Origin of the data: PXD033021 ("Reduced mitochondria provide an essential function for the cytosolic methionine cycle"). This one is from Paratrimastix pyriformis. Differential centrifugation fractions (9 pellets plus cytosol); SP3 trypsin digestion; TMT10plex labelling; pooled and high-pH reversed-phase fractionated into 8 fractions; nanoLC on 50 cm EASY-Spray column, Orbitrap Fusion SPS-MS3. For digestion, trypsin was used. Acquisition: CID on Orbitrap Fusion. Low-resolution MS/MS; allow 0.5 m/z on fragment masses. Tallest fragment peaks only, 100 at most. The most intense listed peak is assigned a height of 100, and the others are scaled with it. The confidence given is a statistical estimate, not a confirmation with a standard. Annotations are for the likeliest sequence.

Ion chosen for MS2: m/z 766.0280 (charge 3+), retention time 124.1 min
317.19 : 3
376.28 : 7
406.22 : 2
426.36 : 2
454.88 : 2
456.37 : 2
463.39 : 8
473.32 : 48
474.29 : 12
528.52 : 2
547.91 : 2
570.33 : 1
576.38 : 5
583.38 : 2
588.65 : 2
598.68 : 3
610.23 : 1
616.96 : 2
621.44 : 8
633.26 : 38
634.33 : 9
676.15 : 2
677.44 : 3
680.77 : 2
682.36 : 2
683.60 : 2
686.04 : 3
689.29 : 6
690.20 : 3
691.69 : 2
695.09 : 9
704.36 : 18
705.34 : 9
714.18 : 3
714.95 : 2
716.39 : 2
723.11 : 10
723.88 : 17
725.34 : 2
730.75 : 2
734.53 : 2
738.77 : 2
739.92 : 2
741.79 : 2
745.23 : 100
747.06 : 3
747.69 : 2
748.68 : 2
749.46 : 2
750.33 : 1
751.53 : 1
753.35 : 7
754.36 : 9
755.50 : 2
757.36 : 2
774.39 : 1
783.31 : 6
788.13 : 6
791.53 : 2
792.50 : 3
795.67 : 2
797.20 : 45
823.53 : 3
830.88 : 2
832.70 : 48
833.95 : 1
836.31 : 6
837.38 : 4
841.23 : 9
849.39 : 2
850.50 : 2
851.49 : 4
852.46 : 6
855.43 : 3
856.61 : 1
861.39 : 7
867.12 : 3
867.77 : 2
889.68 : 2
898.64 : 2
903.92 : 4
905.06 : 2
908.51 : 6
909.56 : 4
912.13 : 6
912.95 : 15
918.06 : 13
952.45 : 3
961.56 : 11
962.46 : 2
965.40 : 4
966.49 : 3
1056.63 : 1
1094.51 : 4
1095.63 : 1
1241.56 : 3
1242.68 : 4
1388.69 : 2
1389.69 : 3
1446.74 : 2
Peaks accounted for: 376.28 -> y1 +K[TMT6plex], 473.32 -> y2 +P, 633.26 -> y3 +C[Carbamidomethyl], 317.19 -> y3^2, 704.36 -> y4 +A, 851.49 -> y5 +F, 908.51 -> y6 +G, 730.75 -> y10^2, 689.29 -> b5, 836.31 -> b6 +F, 965.40 -> b7 +E, 1094.51 -> b8 +E, 547.91 -> b8^2, 1241.56 -> b9 +M[Oxidation], 621.44 -> b9^2, 1388.69 -> b10 +F, 695.09 -> b10^2, 723.11 -> b11^2 +G, 797.20 -> b12^2 +F, 832.70 -> b13^2 +A, 474.29 -> y2 isotope, 634.33 -> y3 isotope, 690.20 -> b5 isotope, 705.34 -> y4 isotope, 837.38 -> b6 isotope, 966.49 -> b7 isotope, 1095.63 -> b8 isotope
Hits:
#1 [TMT6plex]-GDESAFEEM[Oxidation]FGFAC[Carbamidomethyl]PK[TMT6plex], probability 0.99
Calculated monoisotopic mass: 2295.0594 Da
Mass error: +1.2 ppm
Bonds covered: 11 of 15
Stretches of unproven order: G1-A5